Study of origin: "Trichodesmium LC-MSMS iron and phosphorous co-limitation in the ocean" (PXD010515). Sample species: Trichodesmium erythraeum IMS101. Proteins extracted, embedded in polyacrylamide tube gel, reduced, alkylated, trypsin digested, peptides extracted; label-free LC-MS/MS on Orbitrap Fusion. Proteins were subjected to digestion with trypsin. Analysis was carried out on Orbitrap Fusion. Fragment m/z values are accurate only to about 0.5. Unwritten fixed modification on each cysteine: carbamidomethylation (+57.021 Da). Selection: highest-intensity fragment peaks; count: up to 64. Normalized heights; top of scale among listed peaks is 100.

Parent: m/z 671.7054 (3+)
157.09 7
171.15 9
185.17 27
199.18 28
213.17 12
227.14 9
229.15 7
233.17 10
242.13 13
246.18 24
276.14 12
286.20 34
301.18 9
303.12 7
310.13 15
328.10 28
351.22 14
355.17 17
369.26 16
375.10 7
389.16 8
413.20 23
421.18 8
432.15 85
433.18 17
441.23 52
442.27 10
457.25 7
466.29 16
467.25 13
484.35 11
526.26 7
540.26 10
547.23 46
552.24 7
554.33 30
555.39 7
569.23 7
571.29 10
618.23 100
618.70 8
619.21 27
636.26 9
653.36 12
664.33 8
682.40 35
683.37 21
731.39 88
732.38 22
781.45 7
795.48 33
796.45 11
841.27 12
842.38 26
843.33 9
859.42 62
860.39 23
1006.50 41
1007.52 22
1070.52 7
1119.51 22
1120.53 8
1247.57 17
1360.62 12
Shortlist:
1) VLPTEIIQLFQIADGEAR (99%)
PTMs: none | Chemical formula: C91H149N23O28 | Calculated mass: 2012.0942 Da | Mass error: +0.1 ppm | Share of listed intensity explained: 53% | Backbone bonds with an ion: 14 of 17 | Protein's organism: Trichodesmium erythraeum | Precursor neutral mass: 2012.094 Da
Peak annotations: y1-H2O 157.09 | a2 185.17 | b2 213.17 | y2-NH3 229.15 | y2 246.18 | b3 310.13 | y3 375.10 | y4 432.15 | y4 isotope 433.18 | b5 540.26 | y5 547.23 | y6 618.23 | b6 653.36 | y7 731.39 | y7 isotope 732.38 | y8-NH3 842.38 | y8-NH3 isotope 843.33 | y8 859.42 | y8 isotope 860.39 | y9 1006.50 | y10 1119.51 | y10 isotope 1120.53 | y11 1247.57 | y12 1360.62